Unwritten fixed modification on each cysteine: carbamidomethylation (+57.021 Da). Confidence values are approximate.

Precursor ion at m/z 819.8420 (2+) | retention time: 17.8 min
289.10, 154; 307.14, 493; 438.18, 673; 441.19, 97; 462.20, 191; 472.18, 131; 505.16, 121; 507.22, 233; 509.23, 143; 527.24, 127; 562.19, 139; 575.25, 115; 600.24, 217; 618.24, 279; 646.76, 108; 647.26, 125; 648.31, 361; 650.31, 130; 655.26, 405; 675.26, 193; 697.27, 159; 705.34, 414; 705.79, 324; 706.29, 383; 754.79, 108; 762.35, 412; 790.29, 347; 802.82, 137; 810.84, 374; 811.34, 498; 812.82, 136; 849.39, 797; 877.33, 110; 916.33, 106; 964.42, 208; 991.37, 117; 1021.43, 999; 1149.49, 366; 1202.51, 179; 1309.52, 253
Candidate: IDTCQGDSGGPLMCK, probability 0.99
Mass error: -9.3 ppm
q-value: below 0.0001
Observed mass: 1637.669 Da
Peak labels:
289.10, 154 <none>; 307.14, 493 <y2>; 438.18, 673 <y3>; 441.19, 97 <none>; 462.20, 191 <none>; 472.18, 131 <b4-H2O>; 505.16, 121 <DTCQ internal>; 507.22, 233 <none>; 509.23, 143 <none>; 527.24, 127 <none>; 562.19, 139 <none>; 575.25, 115 <y11^2>; 600.24, 217 <b5-H2O>; 618.24, 279 <b5>; 646.76, 108 <y12-NH3^2>; 647.26, 125 <y12-NH3^2 M+1>; 648.31, 361 <y5>; 650.31, 130 <none>; 655.26, 405 <y12^2>; 675.26, 193 <none>; 697.27, 159 <y13-NH3^2>; 705.34, 414 <y6>; 705.79, 324 <y13^2>; 706.29, 383 <y13^2 M+1>; 754.79, 108 <y14-NH3^2>; 762.35, 412 <y7>; 790.29, 347 <b7>; 802.82, 137 <none>; 810.84, 374 <precursor-H2O^2>; 811.34, 498 <precursor-NH3^2>; 812.82, 136 <none>; 849.39, 797 <y8>; 877.33, 110 <b8>; 916.33, 106 <b9-H2O>; 964.42, 208 <y9>; 991.37, 117 <b10>; 1021.43, 999 <y10>; 1149.49, 366 <y11>; 1202.51, 179 <none>; 1309.52, 253 <y12>

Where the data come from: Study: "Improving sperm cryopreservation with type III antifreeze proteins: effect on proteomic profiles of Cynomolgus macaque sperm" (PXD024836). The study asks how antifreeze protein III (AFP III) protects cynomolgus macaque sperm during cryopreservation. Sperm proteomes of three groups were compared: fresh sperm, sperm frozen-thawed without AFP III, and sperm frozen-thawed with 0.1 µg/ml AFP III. Digestion was done with trypsin. MS used: timsTOF Pro.